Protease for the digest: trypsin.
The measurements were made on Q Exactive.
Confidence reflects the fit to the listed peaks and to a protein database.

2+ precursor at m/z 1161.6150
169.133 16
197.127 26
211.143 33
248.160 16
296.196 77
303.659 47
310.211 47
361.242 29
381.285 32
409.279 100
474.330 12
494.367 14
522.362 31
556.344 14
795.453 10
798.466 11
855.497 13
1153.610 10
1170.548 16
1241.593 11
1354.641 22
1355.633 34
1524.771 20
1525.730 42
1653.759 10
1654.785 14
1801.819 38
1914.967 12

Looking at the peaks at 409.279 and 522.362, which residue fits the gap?
The spacing of 113.083 matches leucine or isoleucine (L/I), whose residue mass is 113.084.

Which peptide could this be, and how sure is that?
IPVVLFEGINAGDSDYSAIITK (prob. 99%)

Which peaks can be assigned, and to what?
- y2, 248.160
- y3, 361.242
- y4, 474.330
- y7, 795.453
- y13, 1354.641
- y15, 1524.771
- b2, 211.143
- b3, 310.211
- b4, 409.279
- b5, 522.362
- b7, 798.466
- b8, 855.497
- a4, 381.285
- a5, 494.367
- internal-PV-CO, 169.133
- internal-PV, 197.127
- internal-PVV, 296.196
- internal-PVVLF, 556.344

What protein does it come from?
Branched-chain amino acid ABC transporter substrate-binding protein (C5615_24070, A0A2S8IKI6, Burkholderia cepacia), residues 193 to 214 (shared; other genes: 8).

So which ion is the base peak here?
The ion at m/z 409.279 is b4, corresponding to the first 4 residues (IPVV), charge 1+.

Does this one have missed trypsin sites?
It has none.

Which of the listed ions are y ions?
y2, y3, y4, y7, y13 and y15.